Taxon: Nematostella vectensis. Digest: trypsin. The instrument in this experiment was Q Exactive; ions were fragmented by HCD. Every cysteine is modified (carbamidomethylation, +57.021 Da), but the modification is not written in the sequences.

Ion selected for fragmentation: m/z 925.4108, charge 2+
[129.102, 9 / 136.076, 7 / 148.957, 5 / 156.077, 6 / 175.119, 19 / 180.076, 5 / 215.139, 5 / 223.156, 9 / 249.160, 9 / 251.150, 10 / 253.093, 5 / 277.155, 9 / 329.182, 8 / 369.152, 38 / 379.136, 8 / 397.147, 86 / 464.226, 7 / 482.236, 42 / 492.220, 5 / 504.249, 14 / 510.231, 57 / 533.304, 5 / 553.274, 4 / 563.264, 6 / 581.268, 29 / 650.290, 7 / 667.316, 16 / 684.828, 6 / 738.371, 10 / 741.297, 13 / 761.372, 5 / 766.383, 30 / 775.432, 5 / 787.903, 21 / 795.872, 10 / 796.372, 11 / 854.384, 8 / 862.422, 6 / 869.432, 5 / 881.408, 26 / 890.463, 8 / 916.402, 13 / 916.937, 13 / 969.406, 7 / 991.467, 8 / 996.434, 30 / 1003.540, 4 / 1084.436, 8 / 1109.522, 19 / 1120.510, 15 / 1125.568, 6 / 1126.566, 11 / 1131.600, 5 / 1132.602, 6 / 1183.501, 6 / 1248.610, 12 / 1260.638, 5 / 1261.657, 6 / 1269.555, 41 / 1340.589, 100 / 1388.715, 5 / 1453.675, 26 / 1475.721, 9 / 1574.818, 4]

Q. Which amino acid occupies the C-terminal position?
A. The residue is arginine (R).

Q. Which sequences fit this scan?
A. SGDHIACIDDVYGGTNR
Match confidence: 0.99

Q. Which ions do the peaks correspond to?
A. {"y1": 175.119, "y5": 504.249, "y6": 667.316, "y7": 766.383, "y8": 881.408, "y9": 996.434, "y10": 1109.522, "y11": 1269.555, "y12": 1340.589, "y13": 1453.675, "y14++": 795.872, "b4": 397.147, "b5": 510.231, "b6": 581.268, "b7": 741.297, "b8": 854.384, "b9": 969.406, "b10": 1084.436, "b11": 1183.501, "y6-NH3": 650.290, "b4-H2O": 379.136, "b5-H2O": 492.220, "b6-H2O": 563.264, "a4": 369.152, "a5": 482.236, "a6": 553.274, "parent-H2O++": 916.402, "int. HI-CO": 223.156, "int. HI": 251.150, "int. DH": 253.093, "immonium Y": 136.076, "y14++ isotope": 796.372}

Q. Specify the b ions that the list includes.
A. b4, b5, b6, b7, b8, b9, b10 and b11.

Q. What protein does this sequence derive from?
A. cystathionine gamma-lyase (NEMVEDRAFT_v1g184363, A7S143), residues 100 to 116.

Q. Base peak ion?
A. The peak at m/z 1340.589 is y12: the last 12 residues (ACIDDVYGGTNR), charge 1+.

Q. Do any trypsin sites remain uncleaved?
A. Zero missed sites.